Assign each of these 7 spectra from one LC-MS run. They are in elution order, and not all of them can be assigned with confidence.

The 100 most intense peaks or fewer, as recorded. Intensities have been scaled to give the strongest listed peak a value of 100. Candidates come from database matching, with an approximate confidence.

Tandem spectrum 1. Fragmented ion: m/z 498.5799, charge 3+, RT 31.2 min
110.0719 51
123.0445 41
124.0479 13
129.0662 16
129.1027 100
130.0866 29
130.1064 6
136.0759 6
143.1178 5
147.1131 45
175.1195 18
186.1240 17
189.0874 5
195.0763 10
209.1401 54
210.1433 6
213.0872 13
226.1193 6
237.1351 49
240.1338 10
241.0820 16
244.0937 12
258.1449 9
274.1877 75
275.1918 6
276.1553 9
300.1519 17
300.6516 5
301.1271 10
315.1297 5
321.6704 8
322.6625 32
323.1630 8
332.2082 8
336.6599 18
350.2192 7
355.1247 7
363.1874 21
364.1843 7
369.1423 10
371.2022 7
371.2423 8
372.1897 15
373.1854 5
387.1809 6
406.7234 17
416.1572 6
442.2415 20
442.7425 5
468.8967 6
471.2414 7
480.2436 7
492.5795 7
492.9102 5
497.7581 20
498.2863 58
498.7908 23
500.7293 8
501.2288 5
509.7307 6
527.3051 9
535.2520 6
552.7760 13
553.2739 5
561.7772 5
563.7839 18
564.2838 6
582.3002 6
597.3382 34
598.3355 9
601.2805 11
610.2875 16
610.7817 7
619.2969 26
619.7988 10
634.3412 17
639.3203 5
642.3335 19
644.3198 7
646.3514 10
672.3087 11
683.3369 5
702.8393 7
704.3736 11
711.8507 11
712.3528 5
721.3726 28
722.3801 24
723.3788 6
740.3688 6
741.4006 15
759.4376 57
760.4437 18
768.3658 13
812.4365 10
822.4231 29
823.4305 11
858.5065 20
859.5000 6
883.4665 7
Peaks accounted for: 110.07: imm. H, 129.07: b2, 129.10: y1-18, 130.09: y1-17, 130.11: y1-18 iso1, 136.08: imm. Y, 147.11: y1, 240.13: b3-17, 258.14: y2-18, 276.16: y2, 336.66: b6^2, 363.19: y3, 372.19: b4, 387.18: b7^2, 416.16: DYH internal, 471.24: y9-18^2, 480.24: y9^2, 492.58: prec-18^3, 492.91: prec-18^3 iso1, 500.73: b10-18^2, 501.23: b10-18^2 iso1, 509.73: b10^2, 535.25: b5, 552.78: y10-18^2, 553.27: y10-18^2 iso1, 561.78: y10^2, 601.28: b12-17^2, 610.29: y11-18^2, 610.78: y11-17^2, 619.30: y11^2, 619.80: y11^2 iso1, 634.34: y6, 644.32: a6, 672.31: b6, 683.34: y12^2, 702.84: y13-18^2, 711.85: y13^2, 712.35: y13^2 iso1, 721.37: y7, 722.38: y7 iso1, 723.38: y7 iso2, 822.42: y8, 823.43: y8 iso1
Possible sequences:
  AGKDYHTSGTISEK - firm, 99%
PTMs: none
Cleavages seen: 12 of 13
Stretches of unproven order: G9-T10

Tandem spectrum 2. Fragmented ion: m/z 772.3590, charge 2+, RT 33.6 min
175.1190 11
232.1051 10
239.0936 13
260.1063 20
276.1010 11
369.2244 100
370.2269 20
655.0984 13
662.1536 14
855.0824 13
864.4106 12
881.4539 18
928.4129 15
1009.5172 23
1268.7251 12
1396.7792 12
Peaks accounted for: 175.12: y1, 260.11: MQ internal, 276.10: b3, 369.22: y3, 370.23: y3 iso1, 881.45: y7, 1009.52: y8
Possible sequences:
  GAM[+15.9949]MQQQQQQPPR - fair, 70%
  GAMM[+15.9949]QQQQQQPPR - speculative, 20%
Localization is not certain.

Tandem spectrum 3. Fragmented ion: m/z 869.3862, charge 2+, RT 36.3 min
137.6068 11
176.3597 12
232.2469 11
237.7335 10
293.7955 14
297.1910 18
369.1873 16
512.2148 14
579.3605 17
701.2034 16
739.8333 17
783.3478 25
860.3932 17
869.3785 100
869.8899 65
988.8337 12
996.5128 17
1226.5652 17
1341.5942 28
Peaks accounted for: 512.21: b5, 579.36: y4, 739.83: y12^2, 783.35: y13^2, 860.39: prec-18^2, 996.51: y8, 1226.57: y10, 1341.59: y11
Possible sequences:
  ATSHDDDQSSDKYIR - good, 90%
PTMs: none
Cleavages seen: 6 of 14
Stretches of unproven order: A1-T2, Q8-D11, K12-R15

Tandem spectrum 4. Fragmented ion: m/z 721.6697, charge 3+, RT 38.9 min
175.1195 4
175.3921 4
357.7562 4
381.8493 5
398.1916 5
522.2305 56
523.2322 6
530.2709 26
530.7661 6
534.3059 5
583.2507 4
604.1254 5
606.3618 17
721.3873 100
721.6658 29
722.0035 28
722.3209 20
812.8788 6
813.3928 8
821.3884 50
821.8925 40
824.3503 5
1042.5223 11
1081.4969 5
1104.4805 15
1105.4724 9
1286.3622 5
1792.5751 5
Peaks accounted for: 175.12: y1, 522.23: b4, 523.23: b4 iso1, 530.27: y11^2, 583.25: PAQNGD internal, 812.88: y17-17^2, 813.39: y8-17, 821.39: y17^2, 821.89: y17^2 iso1, 1042.52: y11-17, 1104.48: b10
Possible sequences:
  RYSDPAQNGDAASPGSGSNRR - tentative, 60%
  something unlisted - tentative, 40%

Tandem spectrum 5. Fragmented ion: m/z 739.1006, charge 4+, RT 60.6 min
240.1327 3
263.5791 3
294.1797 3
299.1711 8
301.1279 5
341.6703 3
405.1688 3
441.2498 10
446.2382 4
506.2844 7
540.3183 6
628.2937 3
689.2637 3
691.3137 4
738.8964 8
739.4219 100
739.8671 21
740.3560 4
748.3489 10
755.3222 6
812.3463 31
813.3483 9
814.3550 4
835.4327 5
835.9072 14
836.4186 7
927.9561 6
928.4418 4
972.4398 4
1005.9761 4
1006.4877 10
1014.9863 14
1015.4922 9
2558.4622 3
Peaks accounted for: 748.35: y8-64, 755.32: y7, 812.35: y8, 813.35: y8 iso1, 814.36: y8 iso2, 835.91: b17^2, 927.96: b19^2, 1005.98: b21-18^2, 1014.99: b21^2, 1015.49: b21^2 iso1
Possible sequences:
  SSESRPGPSTSSRPGLSPSSSIGSM[+15.9949]ASSEK - tentative, 60%
  something unlisted - tentative, 40%

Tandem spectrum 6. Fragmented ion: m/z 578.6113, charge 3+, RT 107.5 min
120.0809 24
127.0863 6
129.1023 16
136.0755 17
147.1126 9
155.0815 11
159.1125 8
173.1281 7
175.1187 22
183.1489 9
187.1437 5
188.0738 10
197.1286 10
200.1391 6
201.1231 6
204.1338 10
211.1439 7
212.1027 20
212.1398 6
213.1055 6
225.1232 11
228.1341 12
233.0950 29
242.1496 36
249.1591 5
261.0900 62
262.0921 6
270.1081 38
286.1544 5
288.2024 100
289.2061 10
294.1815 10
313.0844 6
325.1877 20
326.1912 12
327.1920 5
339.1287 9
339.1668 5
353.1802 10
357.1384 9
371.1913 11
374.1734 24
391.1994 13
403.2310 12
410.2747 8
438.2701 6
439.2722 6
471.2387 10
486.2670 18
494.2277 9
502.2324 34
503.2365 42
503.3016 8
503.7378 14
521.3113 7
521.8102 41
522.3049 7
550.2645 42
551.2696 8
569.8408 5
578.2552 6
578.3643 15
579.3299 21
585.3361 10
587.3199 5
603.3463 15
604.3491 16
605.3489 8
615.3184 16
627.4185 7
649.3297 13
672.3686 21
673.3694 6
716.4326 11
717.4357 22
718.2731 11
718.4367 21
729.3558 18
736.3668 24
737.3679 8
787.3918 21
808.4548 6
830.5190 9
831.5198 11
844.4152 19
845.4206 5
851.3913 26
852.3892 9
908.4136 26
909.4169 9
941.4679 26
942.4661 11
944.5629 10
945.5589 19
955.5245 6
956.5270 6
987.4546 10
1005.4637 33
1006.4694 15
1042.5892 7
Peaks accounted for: 175.12: y1, 233.10: a2, 261.09: b2, 262.09: b2 iso1, 270.11: PGD internal, 288.20: y2, 289.21: y2 iso1, 353.18: ELQ-18 internal, 357.14: PGDS internal, 371.19: ELQ internal, 374.17: b3, 403.23: y3, 471.24: y9-64^2, 486.27: y4-64, 494.23: y9-18^2, 502.23: b4, 503.24: y9^2, 503.74: y9^2 iso1, 550.26: y4, 551.27: y4 iso1, 585.34: y5-64, 587.32: a5, 615.32: b5, 649.33: y5, 672.37: y6-64, 673.37: y6-64 iso1, 729.36: b6, 736.37: y6, 737.37: y6 iso1, 787.39: y7-64, 844.42: y8-64, 845.42: y8-64 iso1, 851.39: y7, 852.39: y7 iso1, 908.41: y8, 909.42: y8 iso1, 941.47: y9-64, 942.47: y9-64 iso1, 987.45: y9-18, 1005.46: y9, 1006.47: y9 iso1
Possible sequences:
  MELQLNPGDSVM[+15.9949]DIR - firm, 99%
PTMs: oxidation on M12
Cleavages seen: 13 of 14
Stretches of unproven order: M1-E2
Another precursor seems to contribute: LPNILTGLQGK, charge 2, m/z 577.35; its peaks: 147.11: y1, 204.13: y2, 211.14: b2, 325.19: b3, 438.27: b4, 603.35: y6, 716.43: y7

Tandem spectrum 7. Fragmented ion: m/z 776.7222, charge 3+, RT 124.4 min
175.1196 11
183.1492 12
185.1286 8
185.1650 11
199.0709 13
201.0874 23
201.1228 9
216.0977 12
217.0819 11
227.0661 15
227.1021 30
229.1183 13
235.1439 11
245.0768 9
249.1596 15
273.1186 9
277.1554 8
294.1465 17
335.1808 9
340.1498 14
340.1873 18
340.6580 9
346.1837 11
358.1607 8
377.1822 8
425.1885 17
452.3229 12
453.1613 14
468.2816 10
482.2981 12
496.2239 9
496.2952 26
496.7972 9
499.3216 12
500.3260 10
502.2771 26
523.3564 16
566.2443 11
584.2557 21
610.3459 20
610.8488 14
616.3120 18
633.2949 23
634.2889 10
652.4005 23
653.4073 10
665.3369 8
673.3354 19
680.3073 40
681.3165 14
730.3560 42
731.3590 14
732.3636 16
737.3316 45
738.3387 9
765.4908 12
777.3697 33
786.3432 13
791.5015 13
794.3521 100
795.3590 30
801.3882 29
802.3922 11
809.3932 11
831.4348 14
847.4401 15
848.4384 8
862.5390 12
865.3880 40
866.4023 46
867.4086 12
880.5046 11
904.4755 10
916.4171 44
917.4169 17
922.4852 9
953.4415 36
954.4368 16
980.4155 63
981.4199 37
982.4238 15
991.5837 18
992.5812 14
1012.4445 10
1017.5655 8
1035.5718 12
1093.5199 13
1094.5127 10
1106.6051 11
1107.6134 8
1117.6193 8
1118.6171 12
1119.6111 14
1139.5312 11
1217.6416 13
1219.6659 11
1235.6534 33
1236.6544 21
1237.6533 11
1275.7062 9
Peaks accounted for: 217.08: a2, 227.07: b2-18, 245.08: b2, 294.15: y2, 340.15: EID-18 internal, 340.19: PEL internal, 340.66: y6^2, 358.16: EID internal, 425.19: y3, 452.32: LKPI internal, 453.16: b4-18, 468.28: PELK internal, 496.22: y4, 566.24: b5-18, 584.26: b5, 616.31: y6-64, 673.34: y7-64, 680.31: y6, 681.32: y6 iso1, 730.36: y8-64, 731.36: y8-64 iso1, 737.33: y7, 738.34: y7 iso1, 794.35: y8, 795.36: y8 iso1, 801.39: y9-64, 802.39: y9-64 iso1, 809.39: b7, 865.39: y9, 904.48: b8-18, 916.42: y10-64, 917.42: y10-64 iso1, 922.49: b8, 980.42: y10, 981.42: y10 iso1, 982.42: y10 iso2, 1017.57: b9-18, 1035.57: b9, 1106.61: b10, 1107.61: b10 iso1, 1217.64: b11-18, 1235.65: b11, 1236.65: b11 iso1, 1237.65: b11 iso2
Possible sequences:
  EDPELKPILAEIDAGGPSAMM[+15.9949]K - good, 95%
PTMs: oxidation on M21
Cleavages seen: 15 of 21
Stretches of unproven order: E1-D2, P3-L5, K6-P7, P17-S18, M21-K22

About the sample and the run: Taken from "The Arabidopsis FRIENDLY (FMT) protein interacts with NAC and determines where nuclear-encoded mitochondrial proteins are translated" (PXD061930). The sample originates from Arabidopsis thaliana. The study asks which proteins are near the Arabidopsis FRIENDLY (FMT) protein during translation, using TurboID proximity labelling. Seedlings expressing Turbo-FMT or the Turbo-YFP control were labelled with biotin, with or without prior cycloheximide to block translation. Biotinylated proteins were purified and identified by LC-MS/MS. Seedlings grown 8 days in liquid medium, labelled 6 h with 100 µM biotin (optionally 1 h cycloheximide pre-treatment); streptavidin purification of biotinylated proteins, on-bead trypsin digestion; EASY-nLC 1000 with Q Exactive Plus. Sample conditions: material: seedlings; time: 8 days growth, 6 h biotin labelling; medium: liquid medium; extract: streptavidin-purified biotinylated proteins, on-bead trypsin digest. Proteins were proteolysed with trypsin. Note that the instrument was Q Exactive Plus.